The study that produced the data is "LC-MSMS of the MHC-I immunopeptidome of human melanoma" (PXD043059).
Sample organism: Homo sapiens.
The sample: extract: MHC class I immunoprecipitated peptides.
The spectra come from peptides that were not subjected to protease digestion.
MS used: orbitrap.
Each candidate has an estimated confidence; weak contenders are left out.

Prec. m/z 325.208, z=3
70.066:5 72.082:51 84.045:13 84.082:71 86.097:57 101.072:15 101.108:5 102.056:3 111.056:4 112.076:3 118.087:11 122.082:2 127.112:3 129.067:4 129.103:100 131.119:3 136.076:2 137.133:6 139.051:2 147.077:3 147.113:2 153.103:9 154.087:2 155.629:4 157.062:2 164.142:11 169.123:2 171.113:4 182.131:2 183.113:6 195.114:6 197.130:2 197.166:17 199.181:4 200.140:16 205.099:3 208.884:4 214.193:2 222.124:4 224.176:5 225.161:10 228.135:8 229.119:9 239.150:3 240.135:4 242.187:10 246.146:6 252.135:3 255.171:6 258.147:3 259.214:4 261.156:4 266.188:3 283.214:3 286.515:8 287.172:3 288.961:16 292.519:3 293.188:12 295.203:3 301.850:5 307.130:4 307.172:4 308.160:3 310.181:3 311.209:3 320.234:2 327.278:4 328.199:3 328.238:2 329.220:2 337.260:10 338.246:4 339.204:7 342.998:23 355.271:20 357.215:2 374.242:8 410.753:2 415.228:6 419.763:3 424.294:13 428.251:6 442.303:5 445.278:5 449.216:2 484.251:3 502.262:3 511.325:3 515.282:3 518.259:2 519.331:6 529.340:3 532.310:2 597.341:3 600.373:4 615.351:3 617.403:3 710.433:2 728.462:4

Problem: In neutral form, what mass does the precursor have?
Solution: (m/z − 1.00728) × 3 = 972.602 Da.

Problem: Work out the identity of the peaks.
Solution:
y_1 +V: 118.087
y_2 +Q: 246.146
y_3 +K: 374.242
y_4 +A: 445.278
y_5 +S: 532.310
b_2 +KL: 242.187
b_3 +I: 355.271
b_4 +S: 442.303
b_5 +S: 529.340
b_6 +A: 600.373
b_7 +K: 728.462
y_2-H2O: 228.135
y_2-NH3: 229.119
y_3-NH3: 357.215
y_4-NH3: 428.251
y_5-NH3: 515.282
y_5-NH3++: 258.147
b_2-H2O: 224.176
b_2-NH3: 225.161
b_3-H2O: 337.260
b_3-NH3: 338.246
b_4-H2O: 424.294
b_5-H2O: 511.325
b_8-H2O++: 419.763
a_1: 101.108
a_2: 214.193
a_3: 327.278
internal SAK: 287.172
internal AKQ: 328.199
internal SAKQ: 415.228
imm. V: 72.082
imm. Q-NH3: 84.045
imm. K-NH3: 84.082
imm. L/I: 86.097
imm. Q: 101.072

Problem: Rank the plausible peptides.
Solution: KLISSAKQV
Est. probability: 99%
Alternatives: -

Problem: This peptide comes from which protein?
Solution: Talin-1 (TLN1, Q9Y490), residues 2423 to 2431 (shared; other genes: 1).

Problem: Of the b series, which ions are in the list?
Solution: b2, b3, b4, b5, b6 and b7.